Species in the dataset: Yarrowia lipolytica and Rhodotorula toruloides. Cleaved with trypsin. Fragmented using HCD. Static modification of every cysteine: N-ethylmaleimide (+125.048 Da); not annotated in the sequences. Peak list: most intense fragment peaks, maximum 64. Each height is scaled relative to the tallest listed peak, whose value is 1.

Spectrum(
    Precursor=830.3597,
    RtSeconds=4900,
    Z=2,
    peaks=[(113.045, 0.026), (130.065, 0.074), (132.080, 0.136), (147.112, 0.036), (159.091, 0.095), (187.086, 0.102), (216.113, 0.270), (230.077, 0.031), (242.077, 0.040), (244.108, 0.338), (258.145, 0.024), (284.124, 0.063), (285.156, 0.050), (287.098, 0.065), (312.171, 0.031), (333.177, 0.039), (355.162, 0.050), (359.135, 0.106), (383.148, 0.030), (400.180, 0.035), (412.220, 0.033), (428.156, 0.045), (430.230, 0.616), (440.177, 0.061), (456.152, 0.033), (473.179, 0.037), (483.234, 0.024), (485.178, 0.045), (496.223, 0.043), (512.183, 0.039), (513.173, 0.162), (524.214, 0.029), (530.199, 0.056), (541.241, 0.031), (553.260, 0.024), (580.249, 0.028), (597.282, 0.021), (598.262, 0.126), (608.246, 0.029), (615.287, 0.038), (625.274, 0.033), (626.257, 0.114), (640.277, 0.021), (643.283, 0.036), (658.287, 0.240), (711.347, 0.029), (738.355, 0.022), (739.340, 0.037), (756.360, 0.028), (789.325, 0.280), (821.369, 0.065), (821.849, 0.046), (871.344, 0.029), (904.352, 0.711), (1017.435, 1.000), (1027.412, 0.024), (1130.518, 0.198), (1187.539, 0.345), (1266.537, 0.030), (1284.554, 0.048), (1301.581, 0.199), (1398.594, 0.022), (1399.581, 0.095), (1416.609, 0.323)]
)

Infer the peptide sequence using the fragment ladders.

Precursor neutral mass is 1658.705 Da (m/z 830.3597, charge state 2+).

y fragments, read from the C-terminus, starting with one water and one proton (19.018):
y1 147.112: +128.094 = K
y 333.177: +186.065 = a gap that may be W, or A + D, or E + G (this step gives no order)
y 430.230: +97.053 = P
y 658.287: +228.057 = C(+125.05)
y 789.325: +131.038 = M
y 904.352: +115.027 = D
y 1017.435: +113.083 = L/I
y 1130.518: +113.083 = L/I
y 1187.539: +57.021 = G
y 1301.581: +114.042 = N
y 1416.609: +115.028 = D
How far from the last y ion to MH+? 243.10 = a gap that may be D + K, or D + Q, or E + N, or G + W (this step gives no order)

b ladder from the N-terminus, baseline proton = 1.007:
b2 244.108: +243.101 = a gap that may be D + Q, or E + N, or G + W (this step gives no order)
b3 359.135: +115.027 = D
b4 473.179: +114.044 = N
b5 530.199: +57.020 = G
b6 643.283: +113.084 = L/I
b7 756.360: +113.077 = L/I

Together the steps give {243.101}DNGLLDMCP{186.065}K, with each open stretch written as its mass. Any L could be I.

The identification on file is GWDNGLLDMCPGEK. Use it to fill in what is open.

GW weighs 243.101, for the gap of 243.101.
GE weighs 186.064, for the gap of 186.065.
Total: 1658.707 Da calculated, 1658.705 Da from the precursor.

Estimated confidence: 99%
Assigned peaks:
  147.112 y1
  333.177 y3
  430.230 y4
  658.287 y5
  789.325 y6
  904.352 y7
  1017.435 y8
  1130.518 y9
  1187.539 y10
  1301.581 y11
  1416.609 y12
  244.108 b2
  359.135 b3
  473.179 b4
  530.199 b5
  643.283 b6
  756.360 b7
  258.145 y2-H2O
  412.220 y4-H2O
  640.277 y5-H2O
  1284.554 y11-NH3
  1398.594 y12-H2O
  1399.581 y12-NH3
  456.152 b4-NH3
  512.183 b5-H2O
  513.173 b5-NH3
  625.274 b6-H2O
  626.257 b6-NH3
  738.355 b7-H2O
  739.340 b7-NH3
  216.113 a2
  615.287 a6
  821.849 p-NH3^2+
  230.077 internal-DN
  284.124 internal-PGE
  285.156 internal-NGL
  287.098 internal-DNG
  400.180 internal-DNGL
  159.091 imm(W)